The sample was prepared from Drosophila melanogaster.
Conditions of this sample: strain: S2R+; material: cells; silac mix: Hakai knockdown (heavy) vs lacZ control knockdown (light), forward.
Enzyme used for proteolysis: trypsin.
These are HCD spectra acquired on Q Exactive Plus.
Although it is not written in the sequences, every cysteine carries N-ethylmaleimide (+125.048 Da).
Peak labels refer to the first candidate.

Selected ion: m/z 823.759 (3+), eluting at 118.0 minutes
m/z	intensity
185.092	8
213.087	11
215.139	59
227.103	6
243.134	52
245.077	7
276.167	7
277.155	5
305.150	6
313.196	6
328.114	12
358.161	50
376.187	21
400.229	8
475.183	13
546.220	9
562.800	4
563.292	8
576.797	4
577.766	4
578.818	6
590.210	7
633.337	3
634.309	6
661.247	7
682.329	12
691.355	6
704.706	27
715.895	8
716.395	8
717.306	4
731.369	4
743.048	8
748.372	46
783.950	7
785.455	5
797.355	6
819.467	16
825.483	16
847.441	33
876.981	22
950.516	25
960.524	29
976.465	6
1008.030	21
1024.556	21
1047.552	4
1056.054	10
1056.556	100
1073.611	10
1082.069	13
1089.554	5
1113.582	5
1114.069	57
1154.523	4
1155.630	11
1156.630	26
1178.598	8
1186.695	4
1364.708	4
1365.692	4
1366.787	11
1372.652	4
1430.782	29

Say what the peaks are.
313.196: y3; 400.229: y4; 563.292: y5; 691.355: y6; 748.372: y7; 847.441: y8; 960.524: y9; 1073.611: y10; 1186.695: y11; 1430.782: y13; 715.895: y13(2+); 783.950: y14(2+); 819.467: y15(2+); 876.981: y16(2+); 950.516: y17(2+); 1008.030: y18(2+); 1056.556: y19(2+); 704.706: y19(3+); 1114.069: y20(2+); 743.048: y20(3+); 1178.598: y21(2+); 243.134: b2; 358.161: b3; 717.306: b6; 1366.787: y13-64; 1024.556: y19-64(2+); 1047.552: y19-18(2+); 1082.069: y20-64(2+); 215.139: a2; 185.092: int. DP-28; 213.087: int. DP; 245.077: int. ED; 328.114: int. DPD; 475.183: int. DPDF; 546.220: int. PDFDA; 682.329: int. PDFDAK(+8); 716.395: y13(2+) iso1

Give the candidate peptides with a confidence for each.
LEDPDFDAK(+8)PM(ox)ILLVGQYSTGK(+8)
Posterior probability: 0.99